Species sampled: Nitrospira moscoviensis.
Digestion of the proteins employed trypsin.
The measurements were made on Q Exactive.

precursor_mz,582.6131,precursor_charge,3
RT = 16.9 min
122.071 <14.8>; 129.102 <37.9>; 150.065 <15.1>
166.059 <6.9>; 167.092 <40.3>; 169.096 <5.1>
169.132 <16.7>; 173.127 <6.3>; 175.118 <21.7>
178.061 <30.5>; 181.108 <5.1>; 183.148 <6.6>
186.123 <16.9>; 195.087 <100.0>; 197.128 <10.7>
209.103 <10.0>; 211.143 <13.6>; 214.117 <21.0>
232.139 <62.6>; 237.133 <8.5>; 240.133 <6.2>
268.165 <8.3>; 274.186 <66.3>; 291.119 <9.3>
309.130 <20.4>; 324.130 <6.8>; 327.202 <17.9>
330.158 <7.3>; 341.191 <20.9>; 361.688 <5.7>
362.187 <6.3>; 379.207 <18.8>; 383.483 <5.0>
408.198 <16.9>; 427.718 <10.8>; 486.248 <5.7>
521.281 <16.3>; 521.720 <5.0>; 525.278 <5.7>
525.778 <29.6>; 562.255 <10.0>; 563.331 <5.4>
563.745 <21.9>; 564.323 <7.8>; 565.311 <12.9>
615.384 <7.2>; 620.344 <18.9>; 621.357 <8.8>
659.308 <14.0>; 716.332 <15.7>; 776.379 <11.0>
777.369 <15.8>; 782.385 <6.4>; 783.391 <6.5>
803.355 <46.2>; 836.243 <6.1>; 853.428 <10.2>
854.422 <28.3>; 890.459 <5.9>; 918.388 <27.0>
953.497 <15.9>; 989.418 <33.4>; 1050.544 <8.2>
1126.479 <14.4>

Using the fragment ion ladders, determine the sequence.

For precursor m/z 582.6131 and charge 3+: neutral mass 1744.817 Da.

Take water plus a proton (19.018) as the start and read the y series from the C-terminus:
y1 175.118: +156.100 = R
y2 232.139: +57.021 = G
y(n) 562.255: +330.116 = an open gap
y(n) 659.308: +97.053 = P
y(n) 716.332: +57.024 = G
y(n) 803.355: +87.023 = S
y(n) 918.388: +115.033 = D
y(n) 989.418: +71.030 = A
y(n) 1126.479: +137.061 = H
MH+ - last y ion: 619.35 = an open gap

b ladder (N-terminus first), start = proton (1.007):
b2 195.087: +194.080 = a gap that may be G + H (this step gives no order)
b3 309.130: +114.043 = N
b4 408.198: +99.068 = V
b5 521.281: +113.083 = L/I
b6 620.344: +99.063 = V

Reading, N- to C-terminus: {194.080}NVLVHADSGP{330.116}GR (unresolved stretches are given as masses). Any L could be I.

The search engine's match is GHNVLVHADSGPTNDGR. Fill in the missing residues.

GH weighs 194.080, for the gap of 194.080.
TND weighs 330.118, for the gap of 330.116.
Its calculated mass is 1744.824 Da, and the precursor gives 1744.817.

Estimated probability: 99%
Marked peaks: 195.09 b2, 232.14 y2, 803.36 y8, 167.09 a2, 989.42 y10, 918.39 y9, 563.75 y11(2+), 175.12 y1, 214.12 internal NV, 309.13 b3, 620.34 b6, 379.21 b7(2+), 327.20 internal NVL, 186.12 internal NV-CO, 408.20 b4, 521.28 b5, 716.33 y7, 1126.48 y11, 659.31 y6, 776.38 y15(2+), 209.10 internal HA, 562.26 y5, 291.12 b3-H2O, 237.13 internal VH, 330.16 y6(2+), 324.13 internal HAD, 181.11 internal HA-CO